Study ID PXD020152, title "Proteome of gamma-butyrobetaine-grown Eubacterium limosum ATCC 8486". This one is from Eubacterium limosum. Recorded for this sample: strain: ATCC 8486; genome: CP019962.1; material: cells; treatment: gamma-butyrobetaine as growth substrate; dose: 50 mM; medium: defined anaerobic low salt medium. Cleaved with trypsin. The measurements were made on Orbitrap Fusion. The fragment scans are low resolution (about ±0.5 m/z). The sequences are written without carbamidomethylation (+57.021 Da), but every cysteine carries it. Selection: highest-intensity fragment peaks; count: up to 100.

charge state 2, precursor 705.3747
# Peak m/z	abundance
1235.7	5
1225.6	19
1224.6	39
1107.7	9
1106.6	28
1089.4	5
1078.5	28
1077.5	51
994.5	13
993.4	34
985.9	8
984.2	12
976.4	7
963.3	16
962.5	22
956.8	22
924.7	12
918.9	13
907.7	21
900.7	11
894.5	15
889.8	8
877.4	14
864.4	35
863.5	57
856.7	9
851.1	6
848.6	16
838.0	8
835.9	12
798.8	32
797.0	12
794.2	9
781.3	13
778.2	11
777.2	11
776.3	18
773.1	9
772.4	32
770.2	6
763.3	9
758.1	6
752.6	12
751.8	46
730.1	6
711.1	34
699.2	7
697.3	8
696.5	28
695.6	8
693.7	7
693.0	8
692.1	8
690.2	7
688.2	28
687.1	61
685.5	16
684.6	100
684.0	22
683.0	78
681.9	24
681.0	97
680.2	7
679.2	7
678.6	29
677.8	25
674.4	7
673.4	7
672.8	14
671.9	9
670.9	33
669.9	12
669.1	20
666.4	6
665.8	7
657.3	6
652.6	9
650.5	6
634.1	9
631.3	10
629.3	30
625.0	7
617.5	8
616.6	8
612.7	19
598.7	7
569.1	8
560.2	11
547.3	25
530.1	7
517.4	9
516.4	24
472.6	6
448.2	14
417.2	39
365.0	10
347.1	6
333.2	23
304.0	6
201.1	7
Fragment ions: {"863.5": "y_7", "1077.5": "y_9", "1224.6": "y_10", "417.2": "y_3", "864.4": "y_7 iso1", "993.4": "b_9", "629.3": "y_5", "696.5": "precursor-H2O^2+", "1078.5": "y_9 iso1", "1106.6": "b_10", "547.3": "b_5", "516.4": "y_4", "333.2": "b_3", "962.5": "y_8", "1225.6": "y_10 iso1", "612.7": "y_10^2+", "894.5": "b_8", "448.2": "b_4", "877.4": "b_8-NH3", "781.3": "b_7", "994.5": "b_9 iso1", "763.3": "b_7-H2O", "1107.7": "b_10 iso1", "517.4": "y_4 iso1", "634.1": "b_6", "530.1": "b_5-NH3", "976.4": "b_9-NH3", "304.0": "y_2", "1235.7": "b_11"}
ID: NAFDVSFIVLER (99%)
Modifications: none
Backbone bonds with an ion: 10 of 11
Protein match: aspartate kinase (B2M23_10335, A0AAC9QUH3)
Residues: 60-71
Taxon: Eubacterium limosum